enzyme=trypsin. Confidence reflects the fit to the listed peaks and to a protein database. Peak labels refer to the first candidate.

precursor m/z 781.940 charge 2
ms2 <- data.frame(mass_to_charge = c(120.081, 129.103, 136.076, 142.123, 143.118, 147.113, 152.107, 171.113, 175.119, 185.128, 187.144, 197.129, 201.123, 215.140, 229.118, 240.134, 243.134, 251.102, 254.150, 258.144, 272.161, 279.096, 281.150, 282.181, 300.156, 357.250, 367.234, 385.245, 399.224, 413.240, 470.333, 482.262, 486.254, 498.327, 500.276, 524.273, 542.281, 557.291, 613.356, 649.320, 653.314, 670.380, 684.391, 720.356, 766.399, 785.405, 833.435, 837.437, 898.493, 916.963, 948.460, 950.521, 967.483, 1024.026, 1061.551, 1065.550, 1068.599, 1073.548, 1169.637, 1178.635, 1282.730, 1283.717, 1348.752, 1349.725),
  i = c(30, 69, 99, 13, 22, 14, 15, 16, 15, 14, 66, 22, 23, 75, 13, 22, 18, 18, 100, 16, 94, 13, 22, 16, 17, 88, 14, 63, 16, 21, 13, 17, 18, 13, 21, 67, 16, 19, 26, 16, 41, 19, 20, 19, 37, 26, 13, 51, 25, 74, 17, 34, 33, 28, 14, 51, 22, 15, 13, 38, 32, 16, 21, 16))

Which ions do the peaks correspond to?
y2 = 281.150 | y4 = 524.273 | y5 = 653.314 | y6 = 766.399 | y7 = 837.437 | y8 = 950.521 | y9 = 1065.550 | y10 = 1178.635 | y12 = 1348.752 | b2 = 215.140 | b3 = 272.161 | b4 = 385.245 | b5 = 498.327 | b6 = 613.356 | b12 = 1282.730 | b2-H2O = 197.129 | b3-H2O = 254.150 | b4-H2O = 367.234 | a2 = 187.144 | a4 = 357.250 | a5 = 470.333 | int(GL-CO) = 143.118 | int(GL) = 171.113 | int(LA) = 185.128 | int(LD-CO) = 201.123 | int(LD) = 229.118 | int(EK-H2O) = 240.134 | int(LE) = 243.134 | int(DY-CO) = 251.102 | int(EK) = 258.144 | int(DY) = 279.096 | int(DLA) = 300.156 | int(GLLD) = 399.224 | int(LDLA) = 413.240 | int(LEKD) = 486.254 | imm Y = 136.076

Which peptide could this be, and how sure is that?
  LTGLLDLALEKDYV, probability 99%

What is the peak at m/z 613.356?
The ion observed at m/z 613.356 is b6. It represents the first 6 residues (LTGLLD), charge 1+.

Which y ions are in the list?
y2, y4, y5, y6, y7, y8, y9, y10 and y12.